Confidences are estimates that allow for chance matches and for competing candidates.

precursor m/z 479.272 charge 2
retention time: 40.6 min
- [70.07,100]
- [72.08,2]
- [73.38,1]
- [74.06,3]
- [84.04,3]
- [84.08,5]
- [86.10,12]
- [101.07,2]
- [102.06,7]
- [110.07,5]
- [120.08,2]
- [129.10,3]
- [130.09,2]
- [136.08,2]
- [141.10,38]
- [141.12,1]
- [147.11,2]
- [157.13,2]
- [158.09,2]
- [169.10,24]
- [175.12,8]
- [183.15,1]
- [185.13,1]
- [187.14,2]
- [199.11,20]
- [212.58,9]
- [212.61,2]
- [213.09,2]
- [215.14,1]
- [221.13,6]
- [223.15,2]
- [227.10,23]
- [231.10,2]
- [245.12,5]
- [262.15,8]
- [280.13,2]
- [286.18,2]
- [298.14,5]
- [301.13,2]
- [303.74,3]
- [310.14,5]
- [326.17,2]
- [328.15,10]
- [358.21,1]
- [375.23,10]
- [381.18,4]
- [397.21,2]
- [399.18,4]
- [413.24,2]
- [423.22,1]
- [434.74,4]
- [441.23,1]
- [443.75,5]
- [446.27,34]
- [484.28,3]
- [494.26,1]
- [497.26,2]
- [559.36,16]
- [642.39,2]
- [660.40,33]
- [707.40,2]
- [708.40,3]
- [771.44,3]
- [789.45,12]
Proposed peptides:
#1 APETIAISR (confidence 99%)
Backbone bonds with an ion: 8 of 8 | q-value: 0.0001 | Protein match: Phenylalanine--tRNA ligase beta subunit (pheT, A0A3F3H4E8) | Protein positions: 420-428 | Species: Fructobacillus tropaeoli | Observed mass: 956.529 Da
Marked peaks: imm(P) = 70.07, imm(T) = 74.06, imm(E-H2O) = 84.04, imm(L/I) = 86.10, imm(E) = 102.06, a2+ = 141.10, int IA-CO = 157.13, y1-NH3+ = 158.09, b2+ = 169.10, y1+ = 175.12, int IA = 185.13, int TI-CO = 187.14, int PE-CO = 199.11, int ET-H2O = 213.09, int TI = 215.14, int PE = 227.10, int ET = 231.10, y2-NH3+ = 245.12, y2+ = 262.15, b3-H2O+ = 280.13, int TIA = 286.18, b3+ = 298.14, int PET-H2O = 310.14, int PET = 328.15, y3-NH3+ = 358.21, y3+ = 375.23, b4-H2O+ = 381.18, b4+ = 399.18, y8-H2O++ = 434.74, int PETI = 441.23, y8++ = 443.75, y4+ = 446.27, b5-H2O+ = 494.26, y5+ = 559.36, y6-H2O+ = 642.39, y6+ = 660.40, y7-H2O+ = 771.44, y7+ = 789.45

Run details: Species of origin: Fructobacillus tropaeoli. Cell-free extract separated by SEC (Superdex 200) with ICP-MS detection of Se; main peak collected, reduced (DTT), alkylated (iodoacetamide), trypsin digested on filter; nanoLC C18 90 min gradient, Q Exactive HF MS/MS. Sample conditions: strain: CRL 2034; material: cell-free extract; medium: MRSf; time: 24 h growth; extract: size-exclusion chromatography selenium peak fraction, trypsin digest. The digestion used trypsin. Measured on Q Exactive HF (HCD).